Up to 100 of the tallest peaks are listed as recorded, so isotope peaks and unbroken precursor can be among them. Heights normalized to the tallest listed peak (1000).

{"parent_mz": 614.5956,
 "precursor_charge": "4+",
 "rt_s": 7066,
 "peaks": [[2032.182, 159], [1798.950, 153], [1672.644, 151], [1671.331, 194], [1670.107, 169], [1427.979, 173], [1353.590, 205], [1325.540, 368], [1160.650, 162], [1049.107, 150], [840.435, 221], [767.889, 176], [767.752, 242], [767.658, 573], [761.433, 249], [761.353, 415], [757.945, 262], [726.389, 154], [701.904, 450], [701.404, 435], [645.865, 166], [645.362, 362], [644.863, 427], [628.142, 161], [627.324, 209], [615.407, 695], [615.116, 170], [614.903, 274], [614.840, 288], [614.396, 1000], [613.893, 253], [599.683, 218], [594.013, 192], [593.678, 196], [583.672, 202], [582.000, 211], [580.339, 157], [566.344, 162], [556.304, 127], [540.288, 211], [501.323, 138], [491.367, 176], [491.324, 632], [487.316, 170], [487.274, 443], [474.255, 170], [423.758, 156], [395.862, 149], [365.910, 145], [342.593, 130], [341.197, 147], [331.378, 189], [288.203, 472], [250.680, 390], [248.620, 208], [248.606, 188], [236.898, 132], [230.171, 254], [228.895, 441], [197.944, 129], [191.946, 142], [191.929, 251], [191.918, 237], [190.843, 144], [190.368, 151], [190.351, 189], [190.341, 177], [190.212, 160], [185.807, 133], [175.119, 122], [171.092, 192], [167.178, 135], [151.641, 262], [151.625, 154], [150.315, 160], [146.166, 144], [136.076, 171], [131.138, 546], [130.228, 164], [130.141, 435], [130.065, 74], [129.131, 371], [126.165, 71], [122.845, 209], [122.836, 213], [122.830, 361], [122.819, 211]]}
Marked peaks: 175.119 y1 +R, 288.203 y2 +I, 540.288 y4 +HD, 627.324 y5 +S, 726.389 y6 +V, 840.435 y7 +N, 580.339 b6^2, 644.863 b7^2 +E, 701.404 b8^2 +L, 757.945 b9^2 +I, 230.171 whole tag, 129.131 tag reporter, 130.141 tag reporter, 131.138 tag reporter, 645.362 b7^2 M+1, 645.865 b7^2 M+2, 701.904 b8^2 M+1
Peptide: [TMT6plex]-IEQSK[TMT6plex]DELITNVSHDIR
Confidence in the match: near certain
PTMs: a TMT 6/10/11-plex tag on the N-terminus and a TMT 6/10/11-plex tag on K5 | Chemical formula: C100[13C]8H181N27[15N]2O35 | Precursor error: +2.0 ppm | Explained intensity: 25% | Cleavages seen: 10 of 16 | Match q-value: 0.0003 | Protein: histidine kinase (BWR10_01230, A0A171J4E4) | Measured neutral mass: 2454.353 Da | Stretches of unproven order: I1-D6, H14-D15

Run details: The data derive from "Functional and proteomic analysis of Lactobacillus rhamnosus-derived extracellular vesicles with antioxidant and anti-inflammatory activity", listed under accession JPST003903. The sample was prepared from Lacticaseibacillus rhamnosus. The peptides come from proteins digested with trypsin. Frag. method: HCD.